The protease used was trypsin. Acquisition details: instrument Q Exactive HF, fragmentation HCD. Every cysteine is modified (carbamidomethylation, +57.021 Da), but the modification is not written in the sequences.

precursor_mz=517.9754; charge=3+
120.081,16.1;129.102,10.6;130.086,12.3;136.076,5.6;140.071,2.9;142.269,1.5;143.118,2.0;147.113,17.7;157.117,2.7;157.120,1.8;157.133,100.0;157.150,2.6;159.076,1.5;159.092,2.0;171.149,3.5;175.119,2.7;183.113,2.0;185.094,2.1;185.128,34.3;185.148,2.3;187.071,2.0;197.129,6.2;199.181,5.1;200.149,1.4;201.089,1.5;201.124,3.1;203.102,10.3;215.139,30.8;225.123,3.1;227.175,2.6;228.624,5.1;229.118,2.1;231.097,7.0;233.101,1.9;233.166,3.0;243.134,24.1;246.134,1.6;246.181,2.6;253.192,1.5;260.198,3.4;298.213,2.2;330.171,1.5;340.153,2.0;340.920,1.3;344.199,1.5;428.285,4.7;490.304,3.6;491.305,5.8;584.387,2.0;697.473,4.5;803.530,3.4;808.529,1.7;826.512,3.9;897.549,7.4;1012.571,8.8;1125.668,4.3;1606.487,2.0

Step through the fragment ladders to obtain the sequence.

For the precursor at m/z 517.9754 in charge state 3+, the neutral mass is 1550.904 Da.

Starting from water plus a proton (19.018), the y series reads from the C-terminus:
y1 147.113: +128.095 = K
y2 260.198: +113.085 = L/I
y4 428.285: +168.087 = a gap (could be A + P, in either order)
y5 584.387: +156.102 = R
y6 697.473: +113.086 = L/I
y7 826.512: +129.039 = E
y8 897.549: +71.037 = A
y9 1012.571: +115.022 = D
y10 1125.668: +113.097 = L/I
What is left from the last y ion to MH+: 426.24 = a gap, not read here

b series from the N-terminal end, starting value H+ (1.007):
b2 185.128: +184.121 = a gap (could be A + L/I, in either order)
b3 298.213: +113.085 = L/I

From b 298.213, y 1125.668 and the neutral mass: 129.04 = E

Together the steps give <184.121>LELDAELR<168.087>LK, with each open stretch written as its mass. I and L are not distinguished.

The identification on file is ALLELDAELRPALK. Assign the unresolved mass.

The gap of 184.121 is AL, calculated 184.121.
The gap of 168.087 is PA, calculated 168.090.
Total: 1550.903 Da calculated, 1550.904 Da from the precursor.

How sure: 99%
Annotation: 157.133 is a_2 | 185.128 is b_2 | 215.139 is int(LE-CO) | 243.134 is int(LE) | 147.113 is y_1 | 130.086 is y_1-NH3 | 129.102 is y_1-H2O | 1012.571 is y_9 | 897.549 is y_8 | 199.181 is int(LL-CO) | 428.285 is y_4 | 697.473 is y_6 | 1125.668 is y_10 | 826.512 is y_7 | 260.198 is y_2 | 225.123 is int(LE-H2O) | 201.124 is int(LD-CO) | 227.175 is int(LL) | 298.213 is b_3 | 229.118 is int(LD) | 187.071 is int(DA) | 584.387 is y_5 | 159.076 is int(DA-CO) | 201.089 is int(AE)